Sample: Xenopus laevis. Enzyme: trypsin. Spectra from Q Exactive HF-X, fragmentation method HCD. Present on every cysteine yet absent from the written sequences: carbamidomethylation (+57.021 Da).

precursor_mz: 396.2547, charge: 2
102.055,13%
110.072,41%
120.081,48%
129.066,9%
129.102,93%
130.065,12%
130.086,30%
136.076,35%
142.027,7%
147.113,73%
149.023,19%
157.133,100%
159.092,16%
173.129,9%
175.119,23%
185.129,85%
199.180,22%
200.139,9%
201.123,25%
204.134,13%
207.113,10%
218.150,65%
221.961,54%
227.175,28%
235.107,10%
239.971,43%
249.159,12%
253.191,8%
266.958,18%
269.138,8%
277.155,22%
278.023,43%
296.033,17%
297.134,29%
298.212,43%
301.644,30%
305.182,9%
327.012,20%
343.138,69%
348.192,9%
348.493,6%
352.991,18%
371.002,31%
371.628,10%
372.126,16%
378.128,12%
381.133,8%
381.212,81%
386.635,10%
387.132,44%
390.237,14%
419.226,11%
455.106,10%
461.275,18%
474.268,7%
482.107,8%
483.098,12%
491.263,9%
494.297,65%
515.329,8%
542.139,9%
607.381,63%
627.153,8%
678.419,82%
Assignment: LAIYLAK (40%); else IAILYAK (20%); else IALIYAK (20%); else IIAIYAK (5%)
Observed mass: 790.495 Da
Matched peaks (first sequence):
y1	147.113
y2	218.150
y4	494.297
y5	607.381
y6	678.419
b2	185.129
b3	298.212
b4	461.275
y1-H2O	129.102
y1-NH3	130.086
y2-H2O	200.139
y2-NH3	201.123
a2	157.133
internal AIY	348.192
internal IYL	390.237
imm Y	136.076